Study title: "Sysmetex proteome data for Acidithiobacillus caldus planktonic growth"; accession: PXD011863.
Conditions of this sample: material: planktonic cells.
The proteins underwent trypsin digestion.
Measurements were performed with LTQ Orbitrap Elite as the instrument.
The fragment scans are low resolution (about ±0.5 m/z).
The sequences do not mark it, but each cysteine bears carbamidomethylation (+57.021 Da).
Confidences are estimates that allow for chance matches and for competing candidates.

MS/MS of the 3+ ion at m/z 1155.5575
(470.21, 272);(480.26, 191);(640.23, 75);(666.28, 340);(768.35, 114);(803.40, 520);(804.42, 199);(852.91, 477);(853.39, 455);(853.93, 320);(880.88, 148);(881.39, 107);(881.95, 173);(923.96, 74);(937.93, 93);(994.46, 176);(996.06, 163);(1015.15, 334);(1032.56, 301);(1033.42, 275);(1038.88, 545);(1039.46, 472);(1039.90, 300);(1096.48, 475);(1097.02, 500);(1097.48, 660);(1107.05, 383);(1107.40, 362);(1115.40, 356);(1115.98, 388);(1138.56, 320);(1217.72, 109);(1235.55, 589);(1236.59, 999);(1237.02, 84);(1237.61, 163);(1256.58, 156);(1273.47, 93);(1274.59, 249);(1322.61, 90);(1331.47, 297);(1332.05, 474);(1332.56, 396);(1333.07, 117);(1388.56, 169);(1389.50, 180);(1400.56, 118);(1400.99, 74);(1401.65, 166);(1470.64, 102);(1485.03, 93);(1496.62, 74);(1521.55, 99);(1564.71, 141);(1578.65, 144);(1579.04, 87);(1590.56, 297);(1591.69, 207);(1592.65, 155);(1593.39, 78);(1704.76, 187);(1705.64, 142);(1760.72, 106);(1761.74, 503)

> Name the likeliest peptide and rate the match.
SEYTVREELKPSGLDGISDDQINDHWGLYK - 99%

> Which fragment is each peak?
y4 = 480.26, y5 = 666.28, y6 = 803.40, y6 iso1 = 804.42, b15++ = 852.91, y15++ = 880.88, b17++ = 937.93, b8 = 994.46, y8 = 1032.56, b19++ = 1038.88, b20++ = 1097.02, b9 = 1107.40, y20++ = 1115.98, b10 = 1235.55, y22++ = 1236.59, y10-NH3 = 1256.58, y10 = 1273.47, b23++ = 1274.59, b24-H2O++ = 1322.61, b24++ = 1332.05, b11 = 1332.56, y11 = 1388.56, y11 iso1 = 1389.50, b25++ = 1400.56, b12-H2O = 1401.65, b27++ = 1521.55, b28++ = 1578.65, y13 = 1590.56, y13 iso1 = 1591.69, b15 = 1704.76, b15 iso1 = 1705.64, y15 = 1760.72, b16 = 1761.74